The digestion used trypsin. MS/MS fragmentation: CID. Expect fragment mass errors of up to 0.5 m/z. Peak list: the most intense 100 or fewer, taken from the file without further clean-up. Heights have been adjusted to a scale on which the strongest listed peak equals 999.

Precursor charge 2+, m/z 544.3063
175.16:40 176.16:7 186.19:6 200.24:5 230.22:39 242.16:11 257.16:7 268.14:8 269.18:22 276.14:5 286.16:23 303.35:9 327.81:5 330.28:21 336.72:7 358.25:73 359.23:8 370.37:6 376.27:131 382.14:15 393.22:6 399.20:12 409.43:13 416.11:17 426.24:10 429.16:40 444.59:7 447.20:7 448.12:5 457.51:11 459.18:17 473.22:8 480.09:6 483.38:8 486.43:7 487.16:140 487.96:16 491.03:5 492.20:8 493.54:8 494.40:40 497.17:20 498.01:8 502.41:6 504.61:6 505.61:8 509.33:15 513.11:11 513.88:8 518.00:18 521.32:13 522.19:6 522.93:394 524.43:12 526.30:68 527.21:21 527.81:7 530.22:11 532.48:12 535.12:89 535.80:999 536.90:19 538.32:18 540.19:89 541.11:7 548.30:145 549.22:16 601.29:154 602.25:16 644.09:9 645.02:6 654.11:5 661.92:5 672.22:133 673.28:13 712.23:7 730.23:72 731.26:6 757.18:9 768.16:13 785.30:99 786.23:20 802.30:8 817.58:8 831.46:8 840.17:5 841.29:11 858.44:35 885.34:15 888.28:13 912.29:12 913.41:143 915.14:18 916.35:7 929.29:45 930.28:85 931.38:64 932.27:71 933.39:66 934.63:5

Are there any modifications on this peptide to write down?
Yes, the peptide carries a TMT 6/10/11-plex tag on the N-terminus.

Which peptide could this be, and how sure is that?
[TMT6plex]-QEGQLQR (90%)

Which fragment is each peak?
175.16 (y1+), 286.16 (y2-NH3+), 330.28 (a1+), 358.25 (b1+), 359.23 (b1+ 13C), 487.16 (b2+), 535.12 (p-H2O++), 601.29 (y5+), 602.25 (y5+ 13C), 672.22 (b4+), 673.28 (b4+ 13C), 730.23 (y6+), 731.26 (y6+ 13C), 785.30 (b5+), 786.23 (b5+ 13C), 913.41 (b6+)

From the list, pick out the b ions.
b1, b2, b4, b5 and b6.

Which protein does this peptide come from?
Coiled-coil domain-containing protein 177 (Ccdc177, Q3UHB8), residues 492 to 498.

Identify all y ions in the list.
y1, y5 and y6.